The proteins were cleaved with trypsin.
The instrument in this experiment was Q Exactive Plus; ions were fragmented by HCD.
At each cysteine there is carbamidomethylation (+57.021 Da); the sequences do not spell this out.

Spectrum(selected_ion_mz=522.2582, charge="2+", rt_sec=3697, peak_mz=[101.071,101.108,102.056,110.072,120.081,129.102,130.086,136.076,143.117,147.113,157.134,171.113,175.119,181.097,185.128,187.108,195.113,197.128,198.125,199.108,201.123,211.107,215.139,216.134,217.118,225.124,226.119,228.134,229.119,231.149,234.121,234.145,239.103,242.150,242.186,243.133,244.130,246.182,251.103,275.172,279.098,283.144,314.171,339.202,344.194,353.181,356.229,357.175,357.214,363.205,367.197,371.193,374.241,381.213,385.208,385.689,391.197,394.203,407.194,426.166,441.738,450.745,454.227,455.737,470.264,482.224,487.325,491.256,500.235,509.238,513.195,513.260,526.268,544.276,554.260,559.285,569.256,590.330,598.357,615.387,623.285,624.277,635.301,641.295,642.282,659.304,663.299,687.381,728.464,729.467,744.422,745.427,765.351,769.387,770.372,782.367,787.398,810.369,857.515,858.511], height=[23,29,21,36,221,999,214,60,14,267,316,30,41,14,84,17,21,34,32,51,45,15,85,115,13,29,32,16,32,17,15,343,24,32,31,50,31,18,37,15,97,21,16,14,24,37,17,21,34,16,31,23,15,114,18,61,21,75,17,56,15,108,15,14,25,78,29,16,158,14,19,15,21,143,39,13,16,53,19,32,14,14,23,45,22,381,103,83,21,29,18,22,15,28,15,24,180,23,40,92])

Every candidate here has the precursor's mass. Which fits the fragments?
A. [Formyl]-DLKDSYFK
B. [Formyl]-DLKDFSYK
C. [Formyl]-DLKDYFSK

Choose C, [Formyl]-DLKDYFSK. b and y ions matched in the spectrum: 8 for A, 8 for B and 12 for C.

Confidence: high, 90%
Peak labels: 129.102 = y1-H2O, 659.304 = y5, 234.145 = y2, 147.113 = y1, 120.081 = imm. F, 130.086 = y1-NH3, 787.398 = y6, 500.235 = b4, 544.276 = y4, 216.134 = y2-H2O, 381.213 = y3, 450.745 = y7^2, 663.299 = b5, 279.098 = internal DY, 482.224 = b4-H2O, 394.203 = y6^2, 385.689 = y6-NH3^2, 136.076 = imm. Y, 426.166 = internal DYF, 641.295 = y5-H2O, 554.260 = internal KDYF, 251.103 = internal DY-CO, 357.214 = a3, 229.119 = a2, 244.130 = internal KD, 242.186 = internal LK, 367.197 = b3-H2O, 101.108 = imm. K, 769.387 = y6-H2O, 239.103 = b2-H2O, 782.367 = a6, 810.369 = b6, 635.301 = a5, 642.282 = y5-NH3, 526.268 = y4-H2O, 513.195 = internal DYFS, 385.208 = b3, 407.194 = internal KDY, 363.205 = y3-H2O, 770.372 = y6-NH3, 441.738 = y7-H2O^2, 217.118 = y2-NH3